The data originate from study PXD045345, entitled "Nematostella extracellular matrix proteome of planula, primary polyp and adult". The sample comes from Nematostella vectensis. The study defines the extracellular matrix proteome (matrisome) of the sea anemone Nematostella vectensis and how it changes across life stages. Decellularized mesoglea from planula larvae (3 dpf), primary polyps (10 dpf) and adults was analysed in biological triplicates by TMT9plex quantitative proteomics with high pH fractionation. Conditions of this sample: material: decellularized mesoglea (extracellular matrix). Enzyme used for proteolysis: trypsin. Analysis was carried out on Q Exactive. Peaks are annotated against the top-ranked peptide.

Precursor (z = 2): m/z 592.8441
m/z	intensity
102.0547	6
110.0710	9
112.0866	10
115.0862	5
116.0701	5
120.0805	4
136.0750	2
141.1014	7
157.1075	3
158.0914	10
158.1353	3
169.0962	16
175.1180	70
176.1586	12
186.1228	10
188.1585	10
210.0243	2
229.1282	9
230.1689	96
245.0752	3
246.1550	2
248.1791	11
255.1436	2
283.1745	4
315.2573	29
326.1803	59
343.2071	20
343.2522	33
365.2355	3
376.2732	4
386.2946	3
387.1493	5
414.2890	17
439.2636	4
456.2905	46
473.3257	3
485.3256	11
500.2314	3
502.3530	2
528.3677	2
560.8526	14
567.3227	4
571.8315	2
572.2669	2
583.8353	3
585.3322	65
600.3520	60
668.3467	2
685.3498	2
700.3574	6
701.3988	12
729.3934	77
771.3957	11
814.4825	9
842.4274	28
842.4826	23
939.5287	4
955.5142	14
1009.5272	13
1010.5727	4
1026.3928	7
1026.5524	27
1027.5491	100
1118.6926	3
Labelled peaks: y1 175.12, y2 246.16, y3 343.21, y4 456.29, y5 585.33, y6 700.36, y7 771.40, y8 842.43, b1 343.25, b2 414.29, b3 485.33, b4 600.35, b5 729.39, b6 842.48, b7 939.53, b8 1010.57, y1-H2O 157.11, y1-NH3 158.09, y2-NH3 229.13, y3-NH3 326.18, y4-NH3 439.26, y5-H2O 567.32, a1 315.26, a2 386.29, a5 701.40, a6 814.48, p-H2O++ 583.84, internal-PA-CO 141.10, internal-PA 169.10, internal-DE 245.08, internal-AADE 387.15, immonium E 102.05, immonium R-NH3 112.09, cleaved tag 230.17
Best match: [TMT6plex]-IAADELPAR (99%)
Modifications: a TMT 6/10/11-plex tag on the N-terminus | Intensity explained: 73% | Bond coverage: 8 of 8 | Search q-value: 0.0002 | Source protein: Uncharacterized protein (NEMVEDRAFT_v1g197490, A7RI76) | Position in protein: 430-438 | Protein's organism: Nematostella vectensis | Neutral mass: 1183.674 Da | Order taken from the database: none